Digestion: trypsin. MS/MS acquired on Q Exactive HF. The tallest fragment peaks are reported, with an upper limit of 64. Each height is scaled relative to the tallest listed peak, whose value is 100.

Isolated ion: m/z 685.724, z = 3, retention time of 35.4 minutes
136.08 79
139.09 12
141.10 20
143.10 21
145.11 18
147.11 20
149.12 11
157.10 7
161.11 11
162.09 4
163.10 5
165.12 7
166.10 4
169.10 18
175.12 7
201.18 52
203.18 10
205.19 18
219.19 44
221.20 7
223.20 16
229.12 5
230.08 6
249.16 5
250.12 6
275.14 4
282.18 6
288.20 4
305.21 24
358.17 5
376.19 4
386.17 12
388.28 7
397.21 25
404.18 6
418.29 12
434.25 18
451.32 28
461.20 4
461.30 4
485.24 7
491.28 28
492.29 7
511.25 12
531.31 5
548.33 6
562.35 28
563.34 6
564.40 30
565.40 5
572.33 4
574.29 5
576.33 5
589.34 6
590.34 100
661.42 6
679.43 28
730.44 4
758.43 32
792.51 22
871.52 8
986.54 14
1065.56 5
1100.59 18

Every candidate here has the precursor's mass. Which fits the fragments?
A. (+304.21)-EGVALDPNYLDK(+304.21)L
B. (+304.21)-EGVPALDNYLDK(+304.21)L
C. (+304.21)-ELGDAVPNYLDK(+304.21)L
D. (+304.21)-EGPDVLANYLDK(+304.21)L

The answer is B.

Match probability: 99%
Labelled peaks: imm(Y) at 136.08 | int(PA-CO) at 141.10 | int(GV) at 157.10 | int(PA) at 169.10 | int(LD) at 229.12 | int(DN) at 230.08 | int(PAL) at 282.18 | cleaved tag at 305.21 | int(PALD) at 397.21 | b(1)+ at 434.25 | b(2)+ at 491.28 | int(PALDN) at 511.25 | a(3)+ at 562.35 | y(2)+ at 564.40 | b(3)-H2O+ at 572.33 | b(3)+ at 590.34 | y(3)-H2O+ at 661.42 | y(3)+ at 679.43 | a(5)+ at 730.44 | b(5)+ at 758.43 | y(4)+ at 792.51 | b(6)+ at 871.52 | b(7)+ at 986.54 | b(8)+ at 1100.59